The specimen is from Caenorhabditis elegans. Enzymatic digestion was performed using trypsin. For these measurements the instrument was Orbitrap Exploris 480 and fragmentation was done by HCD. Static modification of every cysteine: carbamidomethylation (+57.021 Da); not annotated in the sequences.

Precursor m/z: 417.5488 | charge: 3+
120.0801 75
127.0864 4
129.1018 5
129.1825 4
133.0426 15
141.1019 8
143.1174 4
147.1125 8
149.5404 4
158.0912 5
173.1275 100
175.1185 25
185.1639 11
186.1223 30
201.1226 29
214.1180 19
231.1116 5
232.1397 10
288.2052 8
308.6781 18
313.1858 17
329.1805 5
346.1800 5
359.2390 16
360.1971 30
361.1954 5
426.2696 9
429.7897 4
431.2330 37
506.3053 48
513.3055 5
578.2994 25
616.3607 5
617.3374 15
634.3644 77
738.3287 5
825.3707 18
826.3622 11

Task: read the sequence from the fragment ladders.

The precursor has m/z 417.5488 and charge 3+, which gives a neutral mass of 1249.625 Da.

y-ion ladder, read starting at the C-terminus, from H2O plus a proton (19.018):
y1 175.1185: +156.1007 = R
y2 232.1397: +57.0212 = G
y3 360.1971: +128.0574 = Q
y4 431.2330: +71.0359 = A
y5 578.2994: +147.0664 = F
y6 738.3287: +160.0293 = C(+57.02)
y7 825.3707: +87.0420 = S
Going from the last y ion to the whole peptide (MH+): 425.26 = an open gap

b series, N-terminal residue first, counted from a proton (1.007):
b2 214.1180: +213.1107 = a gap that could be G + R, or N + V
b3 313.1858: +99.0678 = V
b4 426.2696: +113.0838 = L/I
b5 513.3055: +87.0359 = S

Combined: [gap 213.1107]VLSCFAQGR. These steps give only the mass of each gap. Leu and Ile weigh the same, so both are written L.

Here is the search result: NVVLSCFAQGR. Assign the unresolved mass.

- NV: calculated 213.111, observed 213.1107
Peptide mass: 1249.624 Da (calculated).

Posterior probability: 99%
Marked peaks: 120.0801 is F immonium, 133.0426 is C(cam) immonium, 158.0912 is y(1)-NH3, 173.1275 is internal-LS-CO, 175.1185 is y(1), 186.1223 is a(2), 201.1226 is internal-LS, 214.1180 is b(2), 232.1397 is y(2), 313.1858 is b(3), 360.1971 is y(3), 426.2696 is b(4), 431.2330 is y(4), 513.3055 is b(5), 578.2994 is y(5), 738.3287 is y(6), 825.3707 is y(7)